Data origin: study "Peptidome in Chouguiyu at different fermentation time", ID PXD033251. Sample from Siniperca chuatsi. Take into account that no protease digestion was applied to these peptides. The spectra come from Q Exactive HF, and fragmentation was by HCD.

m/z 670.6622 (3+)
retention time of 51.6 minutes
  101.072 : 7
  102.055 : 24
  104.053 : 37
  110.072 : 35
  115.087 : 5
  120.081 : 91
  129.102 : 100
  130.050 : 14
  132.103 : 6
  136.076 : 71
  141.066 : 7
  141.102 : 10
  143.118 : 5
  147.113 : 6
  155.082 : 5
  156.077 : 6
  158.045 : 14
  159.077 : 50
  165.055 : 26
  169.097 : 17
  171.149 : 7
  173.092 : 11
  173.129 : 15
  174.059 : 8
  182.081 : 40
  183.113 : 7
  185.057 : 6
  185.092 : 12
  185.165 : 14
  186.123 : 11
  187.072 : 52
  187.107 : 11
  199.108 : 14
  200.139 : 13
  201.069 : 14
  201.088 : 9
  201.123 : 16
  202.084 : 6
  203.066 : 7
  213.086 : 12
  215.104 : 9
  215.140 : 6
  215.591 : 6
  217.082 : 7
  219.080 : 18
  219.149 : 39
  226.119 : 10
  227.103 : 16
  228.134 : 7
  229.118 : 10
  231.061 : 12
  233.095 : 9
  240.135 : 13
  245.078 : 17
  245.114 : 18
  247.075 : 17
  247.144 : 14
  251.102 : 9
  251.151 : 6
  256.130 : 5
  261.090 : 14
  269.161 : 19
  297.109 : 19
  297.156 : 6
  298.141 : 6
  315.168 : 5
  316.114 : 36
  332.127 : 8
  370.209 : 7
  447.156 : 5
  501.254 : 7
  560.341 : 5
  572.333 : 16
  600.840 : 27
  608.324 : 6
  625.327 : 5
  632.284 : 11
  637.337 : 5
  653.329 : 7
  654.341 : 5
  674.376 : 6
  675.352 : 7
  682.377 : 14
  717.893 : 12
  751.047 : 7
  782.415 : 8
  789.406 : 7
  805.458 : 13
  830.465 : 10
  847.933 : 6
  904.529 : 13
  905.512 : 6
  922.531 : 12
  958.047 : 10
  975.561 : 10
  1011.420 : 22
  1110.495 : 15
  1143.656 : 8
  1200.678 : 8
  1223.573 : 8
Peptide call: DAEMEAYGPAAVYLRKPE (high)
Elemental formula: C89H136N22O29S; Explained intensity: 34%; Bond coverage: 12 of 17; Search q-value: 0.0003; Precursor neutral mass: 2008.965 Da; Order taken from the database: D1-A2, P9-A10, Y13-R15, P17-E18
Matched peaks: y2 at 245.114, y3++ at 187.107, y6 at 805.458, y7 at 904.529, y8 at 975.561, y10 at 1143.656, y10++ at 572.333, y11 at 1200.678, y11++ at 600.840, y12++ at 682.377, y13++ at 717.893, y14++ at 782.415, y15++ at 847.933, b2 at 187.072, b3 at 316.114, b4 at 447.156, y1-H2O at 130.050, y2-H2O at 227.103, a2 at 159.077, internal-GPA at 226.119, internal-PAA at 240.135, internal-GPAA at 297.156, internal-AEM at 332.127, imm. E at 102.055, imm. M at 104.053, imm. Y at 136.076